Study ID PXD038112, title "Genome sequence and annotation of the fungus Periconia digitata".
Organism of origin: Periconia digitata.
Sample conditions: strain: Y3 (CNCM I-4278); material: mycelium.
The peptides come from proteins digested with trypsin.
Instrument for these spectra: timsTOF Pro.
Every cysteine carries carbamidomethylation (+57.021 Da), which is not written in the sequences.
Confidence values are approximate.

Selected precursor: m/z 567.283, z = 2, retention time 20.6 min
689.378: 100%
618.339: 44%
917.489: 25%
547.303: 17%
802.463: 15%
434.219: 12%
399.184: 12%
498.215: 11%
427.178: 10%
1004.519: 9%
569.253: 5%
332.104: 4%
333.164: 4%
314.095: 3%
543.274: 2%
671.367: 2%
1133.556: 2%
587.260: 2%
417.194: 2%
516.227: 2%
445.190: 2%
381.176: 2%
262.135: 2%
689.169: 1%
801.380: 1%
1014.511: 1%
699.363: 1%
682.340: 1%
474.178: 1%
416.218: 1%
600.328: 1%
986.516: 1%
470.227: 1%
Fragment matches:
689.38,y7
618.34,y6
917.49,y9
547.30,y5
802.46,y8
434.22,y4
498.22,b5-H2O
427.18,b4-H2O
1004.52,y10
569.25,b6-H2O
332.10,b3
314.10,b3-H2O
671.37,y7-H2O
1133.56,precursor
587.26,b6
417.19,y4-NH3
516.23,b5
445.19,b4
262.14,y2
801.38,b8
682.34,b7-H2O
416.22,y4-H2O
600.33,y6-H2O
986.52,y10-H2O
Suggested sequence: ESDIAALTADK
Reliability: 99%
Close rivals: -
Molecular formula: C47H80N12O20; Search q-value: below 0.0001; Neutral mass: 1132.551 Da; Residues the ladder does not order: D10-K11